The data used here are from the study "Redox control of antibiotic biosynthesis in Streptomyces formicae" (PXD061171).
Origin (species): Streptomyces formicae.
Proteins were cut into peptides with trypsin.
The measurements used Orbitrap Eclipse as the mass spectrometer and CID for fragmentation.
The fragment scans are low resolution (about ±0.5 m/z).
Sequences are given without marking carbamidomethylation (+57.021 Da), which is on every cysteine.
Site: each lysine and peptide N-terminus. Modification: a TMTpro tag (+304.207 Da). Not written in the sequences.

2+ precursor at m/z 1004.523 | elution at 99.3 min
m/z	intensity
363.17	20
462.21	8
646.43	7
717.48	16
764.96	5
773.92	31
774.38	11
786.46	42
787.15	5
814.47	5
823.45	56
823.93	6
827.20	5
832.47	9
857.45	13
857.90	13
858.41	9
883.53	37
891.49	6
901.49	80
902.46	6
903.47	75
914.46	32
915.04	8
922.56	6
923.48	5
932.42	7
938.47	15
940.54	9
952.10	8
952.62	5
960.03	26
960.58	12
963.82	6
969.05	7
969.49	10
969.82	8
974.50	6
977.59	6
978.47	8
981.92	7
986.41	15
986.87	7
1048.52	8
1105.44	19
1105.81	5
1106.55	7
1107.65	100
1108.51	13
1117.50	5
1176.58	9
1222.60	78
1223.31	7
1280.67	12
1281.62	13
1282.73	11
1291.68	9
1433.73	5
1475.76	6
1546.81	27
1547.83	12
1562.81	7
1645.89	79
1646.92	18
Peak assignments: 363.17 = y3 +CLA | 462.21 = y4 +V | 786.46 = y7 +PNL | 901.49 = y8 +D | 1048.52 = y9 +F | 1105.44 = y10 +G | 1176.58 = y11 +A | 1291.68 = y12 +D | 1475.76 = y14 +LA | 646.43 = b3 +EVL | 717.48 = b4 +A | 832.47 = b5 +D | 903.47 = b6 +A | 960.58 = b7 +G | 1107.65 = b8 +F | 1222.60 = b9 +D | 1433.73 = b11 +PN | 1546.81 = b12 +L | 1645.89 = b13 +V | 814.47 = b5-H2O | 932.42 = a7 | 902.46 = y8 isotope | 1108.51 = b8 isotope | 1547.83 = b12 isotope | 1646.92 = b13 isotope
Assignment: EVLADAGFDPNLVCLA
Probability: 99%
Matched intensity: 59%
Cleavages seen: 11 of 15
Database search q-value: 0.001
Species: Streptomyces formicae
Precursor neutral mass: 2007.031 Da